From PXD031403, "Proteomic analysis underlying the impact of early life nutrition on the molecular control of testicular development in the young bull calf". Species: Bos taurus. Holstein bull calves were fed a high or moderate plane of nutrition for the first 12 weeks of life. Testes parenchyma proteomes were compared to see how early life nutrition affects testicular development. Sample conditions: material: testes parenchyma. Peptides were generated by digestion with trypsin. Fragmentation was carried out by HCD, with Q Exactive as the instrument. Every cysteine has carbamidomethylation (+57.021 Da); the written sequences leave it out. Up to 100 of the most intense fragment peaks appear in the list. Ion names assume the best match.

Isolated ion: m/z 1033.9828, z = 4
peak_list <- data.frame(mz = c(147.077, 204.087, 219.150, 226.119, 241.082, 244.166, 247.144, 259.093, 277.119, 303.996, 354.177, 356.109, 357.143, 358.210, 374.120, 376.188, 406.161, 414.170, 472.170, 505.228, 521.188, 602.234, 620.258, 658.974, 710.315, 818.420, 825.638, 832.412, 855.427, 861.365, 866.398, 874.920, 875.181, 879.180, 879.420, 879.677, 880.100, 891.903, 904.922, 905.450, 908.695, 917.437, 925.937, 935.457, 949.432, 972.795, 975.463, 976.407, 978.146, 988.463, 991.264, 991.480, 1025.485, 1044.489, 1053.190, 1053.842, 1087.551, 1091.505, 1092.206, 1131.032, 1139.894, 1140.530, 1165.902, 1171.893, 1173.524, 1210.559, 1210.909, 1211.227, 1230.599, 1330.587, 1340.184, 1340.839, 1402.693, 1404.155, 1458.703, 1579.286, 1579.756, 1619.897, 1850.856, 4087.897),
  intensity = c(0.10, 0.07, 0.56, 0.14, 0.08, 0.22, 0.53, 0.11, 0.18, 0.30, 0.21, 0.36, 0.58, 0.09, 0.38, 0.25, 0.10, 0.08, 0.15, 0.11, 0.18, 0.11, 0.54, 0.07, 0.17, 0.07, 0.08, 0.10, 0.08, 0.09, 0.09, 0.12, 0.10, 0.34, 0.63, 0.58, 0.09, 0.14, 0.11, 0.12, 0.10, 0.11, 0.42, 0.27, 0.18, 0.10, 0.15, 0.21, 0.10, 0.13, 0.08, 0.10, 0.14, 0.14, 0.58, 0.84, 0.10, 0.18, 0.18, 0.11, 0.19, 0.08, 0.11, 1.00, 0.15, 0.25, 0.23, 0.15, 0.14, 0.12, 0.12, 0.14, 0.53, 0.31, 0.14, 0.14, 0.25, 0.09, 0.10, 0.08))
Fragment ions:
- y2 +PK, 244.17
- y3 +N, 358.21
- y8, 988.46
- y9 +V, 1087.55
- y16, 1850.86
- y16(2+), 925.94
- y17(2+) +V, 975.46
- y25(2+), 1402.69
- y25(3+), 935.46
- y26(3+) +Q, 978.15
- y28(2+) +PQ, 1579.29
- y28(3+), 1053.19
- y29(3+) +D, 1091.51
- y32(3+) +PGS, 1171.89
- b2 +VF, 247.14
- b3 +E, 376.19
- b4 +E, 505.23
- b5 +D, 620.26
- b8 +PGS, 861.37
- b9 +D, 976.41
- b31(3+), 1140.53
- b32(3+) +V, 1173.52
- y16-17(2+), 917.44
- b5-18, 602.23
- a2, 219.15
- internal PQQ, 354.18
- internal EED-18, 356.11
- internal DPGS, 357.14
- internal EED, 374.12
- internal FEE, 406.16
- internal FEED, 521.19
Assignment: VFEEDPGSDPQQPTFSLTAHVPQAHSQDVNCVAWNPK
Conf.: 90%
Other possibilities: nothing close
Mods: only the fixed ones
Molecular formula: C181H266N50O60S
Monoisotopic mass: 4131.9021 Da
Share of listed intensity explained: 51%
Cleavages seen: 16 of 36
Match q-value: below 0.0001
Protein match: Probable cytosolic iron-sulfur protein assembly protein CIAO1 (CIAO1, Q32PJ6)
Position in protein: 278-314
Precursor neutral mass: 4131.902 Da